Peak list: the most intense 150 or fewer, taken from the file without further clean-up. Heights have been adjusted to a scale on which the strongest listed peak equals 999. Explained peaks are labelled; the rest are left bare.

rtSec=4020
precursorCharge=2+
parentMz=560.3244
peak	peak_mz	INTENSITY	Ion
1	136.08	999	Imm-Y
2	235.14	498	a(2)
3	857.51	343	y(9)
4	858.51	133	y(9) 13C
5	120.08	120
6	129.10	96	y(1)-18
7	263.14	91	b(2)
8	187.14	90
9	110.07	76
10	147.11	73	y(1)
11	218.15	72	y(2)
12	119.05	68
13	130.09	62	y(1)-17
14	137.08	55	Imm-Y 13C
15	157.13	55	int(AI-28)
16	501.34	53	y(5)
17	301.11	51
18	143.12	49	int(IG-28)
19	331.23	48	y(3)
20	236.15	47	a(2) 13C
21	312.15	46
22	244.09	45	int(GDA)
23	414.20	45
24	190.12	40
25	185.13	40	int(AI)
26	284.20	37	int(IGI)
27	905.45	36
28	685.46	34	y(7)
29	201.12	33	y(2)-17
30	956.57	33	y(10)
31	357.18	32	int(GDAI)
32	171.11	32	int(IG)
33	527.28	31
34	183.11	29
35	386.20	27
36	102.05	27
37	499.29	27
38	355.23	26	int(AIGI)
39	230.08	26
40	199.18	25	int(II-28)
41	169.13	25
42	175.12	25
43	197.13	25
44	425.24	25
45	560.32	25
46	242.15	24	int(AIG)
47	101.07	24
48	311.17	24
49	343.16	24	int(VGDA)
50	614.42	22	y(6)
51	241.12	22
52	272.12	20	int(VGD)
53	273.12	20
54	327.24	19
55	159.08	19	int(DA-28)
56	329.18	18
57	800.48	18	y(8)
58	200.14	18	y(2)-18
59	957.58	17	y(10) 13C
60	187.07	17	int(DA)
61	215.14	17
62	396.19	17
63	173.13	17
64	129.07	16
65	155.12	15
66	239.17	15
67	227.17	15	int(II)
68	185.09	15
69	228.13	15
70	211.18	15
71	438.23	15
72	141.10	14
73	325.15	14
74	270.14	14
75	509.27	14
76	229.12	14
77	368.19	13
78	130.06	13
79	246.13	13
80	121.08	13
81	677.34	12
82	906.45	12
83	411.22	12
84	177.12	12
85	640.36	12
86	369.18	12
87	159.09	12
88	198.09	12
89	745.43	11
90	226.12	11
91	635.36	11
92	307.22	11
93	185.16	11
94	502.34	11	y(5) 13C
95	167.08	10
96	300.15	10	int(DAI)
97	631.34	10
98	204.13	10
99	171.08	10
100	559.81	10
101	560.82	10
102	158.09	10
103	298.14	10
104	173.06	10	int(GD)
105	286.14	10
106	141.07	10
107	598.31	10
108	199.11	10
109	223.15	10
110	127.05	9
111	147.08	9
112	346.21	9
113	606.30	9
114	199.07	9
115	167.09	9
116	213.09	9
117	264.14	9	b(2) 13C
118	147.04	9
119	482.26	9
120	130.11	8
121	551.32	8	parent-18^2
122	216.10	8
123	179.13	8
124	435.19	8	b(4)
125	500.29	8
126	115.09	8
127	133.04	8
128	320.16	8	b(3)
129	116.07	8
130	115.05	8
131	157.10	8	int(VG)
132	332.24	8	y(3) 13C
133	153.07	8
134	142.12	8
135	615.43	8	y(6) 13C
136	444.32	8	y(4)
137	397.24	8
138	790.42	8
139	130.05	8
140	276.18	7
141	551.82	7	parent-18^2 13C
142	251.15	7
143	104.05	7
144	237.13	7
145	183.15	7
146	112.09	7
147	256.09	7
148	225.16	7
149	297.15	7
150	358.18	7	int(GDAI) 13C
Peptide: YVGDAIGIIAK [99%]
Mods: none; Chemical formula: C52H86N12O15; Theoretical neutral mass: 1118.6336 Da; Precursor error: +0.6 ppm; Share of listed intensity explained: 65%; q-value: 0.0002; Protein match: glutaminase (Bma-glna-3, A0A4E9F062); Precursor neutral mass: 1118.634 Da; Order taken from the database: none

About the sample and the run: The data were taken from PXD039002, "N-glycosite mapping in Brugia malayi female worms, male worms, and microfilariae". The sample was obtained from Brugia malayi. Experimental condition: material: microfilariae; time: microfilariae; treatment: PNGase F deglycosylation in 18O water; extract: total tryptic peptides (no enrichment). The digestion used trypsin. Acquisition details: instrument Q Exactive, fragmentation HCD.